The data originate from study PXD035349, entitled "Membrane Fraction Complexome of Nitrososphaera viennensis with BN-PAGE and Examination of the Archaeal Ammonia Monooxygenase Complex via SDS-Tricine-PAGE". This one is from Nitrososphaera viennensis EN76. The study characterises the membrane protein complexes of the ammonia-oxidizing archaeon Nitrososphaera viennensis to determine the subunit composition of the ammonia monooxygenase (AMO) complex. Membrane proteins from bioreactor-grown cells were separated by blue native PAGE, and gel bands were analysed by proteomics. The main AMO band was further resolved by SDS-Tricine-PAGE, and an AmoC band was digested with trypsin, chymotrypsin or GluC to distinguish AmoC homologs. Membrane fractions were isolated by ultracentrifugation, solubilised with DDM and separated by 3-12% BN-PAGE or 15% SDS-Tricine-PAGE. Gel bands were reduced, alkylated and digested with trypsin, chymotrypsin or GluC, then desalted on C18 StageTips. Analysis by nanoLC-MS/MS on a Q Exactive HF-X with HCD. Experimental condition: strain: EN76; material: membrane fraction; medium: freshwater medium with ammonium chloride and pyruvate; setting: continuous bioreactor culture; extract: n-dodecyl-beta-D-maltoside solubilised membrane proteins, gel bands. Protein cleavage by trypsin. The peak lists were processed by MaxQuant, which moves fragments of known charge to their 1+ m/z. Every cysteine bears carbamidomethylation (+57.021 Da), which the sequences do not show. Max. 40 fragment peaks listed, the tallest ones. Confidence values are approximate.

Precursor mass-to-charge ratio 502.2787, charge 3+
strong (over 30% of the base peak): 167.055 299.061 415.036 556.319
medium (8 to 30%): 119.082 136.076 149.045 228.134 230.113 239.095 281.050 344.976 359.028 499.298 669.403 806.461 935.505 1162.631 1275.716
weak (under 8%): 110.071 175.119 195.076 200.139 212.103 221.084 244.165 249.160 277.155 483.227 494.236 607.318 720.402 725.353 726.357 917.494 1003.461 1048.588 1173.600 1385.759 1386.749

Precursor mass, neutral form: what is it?
1503.814 Da; that is (m/z − 1.00728) times 3.

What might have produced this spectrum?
{"TQLNIEHIGPGLGR": "99%"}

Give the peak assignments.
[(110.071, "imm. H"), (175.119, "y1"), (212.103, "b2-H2O"), (228.134, "GLG internal"), (230.113, "b2"), (494.236, "NIEH internal"), (499.298, "y5"), (556.319, "y6"), (669.403, "y7"), (806.461, "y8"), (917.494, "y9-H2O"), (935.505, "y9"), (1048.588, "y10"), (1162.631, "y11"), (1275.716, "y12"), (1385.759, "y13-H2O"), (1386.749, "y13-NH3")]

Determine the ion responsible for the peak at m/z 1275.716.
m/z 1275.716, ion y12, the last 12 residues (LNIEHIGPGLGR), charge 1+.

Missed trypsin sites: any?
None present.